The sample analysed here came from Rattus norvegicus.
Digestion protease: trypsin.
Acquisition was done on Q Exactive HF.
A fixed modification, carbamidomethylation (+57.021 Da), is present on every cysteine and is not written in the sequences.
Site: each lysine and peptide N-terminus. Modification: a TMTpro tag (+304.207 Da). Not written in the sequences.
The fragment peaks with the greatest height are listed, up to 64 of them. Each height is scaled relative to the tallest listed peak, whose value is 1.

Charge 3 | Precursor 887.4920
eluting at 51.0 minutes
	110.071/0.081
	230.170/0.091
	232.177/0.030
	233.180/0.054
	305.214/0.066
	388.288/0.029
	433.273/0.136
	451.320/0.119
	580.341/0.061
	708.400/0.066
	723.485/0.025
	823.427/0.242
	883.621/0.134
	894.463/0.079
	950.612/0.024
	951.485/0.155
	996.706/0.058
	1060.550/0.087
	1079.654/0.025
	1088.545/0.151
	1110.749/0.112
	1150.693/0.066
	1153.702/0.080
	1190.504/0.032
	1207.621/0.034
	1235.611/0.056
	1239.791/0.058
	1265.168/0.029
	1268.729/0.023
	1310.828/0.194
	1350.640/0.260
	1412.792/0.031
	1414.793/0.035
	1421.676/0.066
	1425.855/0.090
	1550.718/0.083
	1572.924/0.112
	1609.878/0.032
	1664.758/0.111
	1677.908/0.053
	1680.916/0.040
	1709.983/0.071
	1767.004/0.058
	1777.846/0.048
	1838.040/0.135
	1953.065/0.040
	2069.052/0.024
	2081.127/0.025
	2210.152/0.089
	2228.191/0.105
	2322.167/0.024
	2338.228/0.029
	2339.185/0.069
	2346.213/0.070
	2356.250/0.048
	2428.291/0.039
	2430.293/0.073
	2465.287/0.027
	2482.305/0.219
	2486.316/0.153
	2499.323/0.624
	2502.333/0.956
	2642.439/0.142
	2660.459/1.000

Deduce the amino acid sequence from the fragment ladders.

Neutral mass 2659.454 Da (precursor m/z 887.4920, 3+).

y ladder from the C-terminus, baseline water + proton = 19.018:
y1 451.320: +432.302 = K(+304.21)
y2 883.621: +432.301 = K(+304.21)
y3 996.706: +113.085 = L/I
y4 1110.749: +114.043 = N
y5 1239.791: +129.042 = E
y6 1310.828: +71.037 = A
y7 1425.855: +115.027 = D
y8 1572.924: +147.069 = F
y9 1709.983: +137.059 = H
y10 1767.004: +57.021 = G
y11 1838.040: +71.036 = A
y12 1953.065: +115.025 = D
y13 2081.127: +128.062 = Q
y14 2228.191: +147.064 = F
Between the last y ion and the whole peptide (MH+): 432.27 = Q with the terminal +304.21

b series (read from the N-terminus; start 1.007, a proton):
b1 433.273: +432.266 = Q with the terminal +304.21
b2 580.341: +147.068 = F
b3 708.400: +128.059 = Q
b4 823.427: +115.027 = D
b5 894.463: +71.036 = A
b6 951.485: +57.022 = G
b7 1088.545: +137.060 = H
b8 1235.611: +147.066 = F
b9 1350.640: +115.029 = D
b10 1421.676: +71.036 = A
b11 1550.718: +129.042 = E
b12 1664.758: +114.040 = N
b13 1777.846: +113.088 = L/I
b14 2210.152: +432.306 = K(+304.21)
Taking water and the last b ion from MH+ leaves 432.30 = K(+304.21)

So the match is QFQDAGHFDAENIKK, and its mass works out to 2659.454 Da. The mass differences alone cannot distinguish L from I.

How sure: high
Peak labels: 110.07 [imm H], 305.21 [intact tag], 433.27 [b1], 451.32 [y1], 580.34 [b2], 708.40 [b3], 823.43 [b4], 883.62 [y2], 894.46 [b5], 951.49 [b6], 996.71 [y3], 1060.55 [a7], 1088.55 [b7], 1110.75 [y4], 1207.62 [a8], 1235.61 [b8], 1239.79 [y5], 1310.83 [y6], 1350.64 [b9], 1421.68 [b10], 1425.86 [y7], 1550.72 [b11], 1572.92 [y8], 1664.76 [b12], 1709.98 [y9], 1767.00 [y10], 1777.85 [b13], 1838.04 [y11], 1953.07 [y12], 2081.13 [y13], 2210.15 [b14], 2228.19 [y14], 2660.46 [p]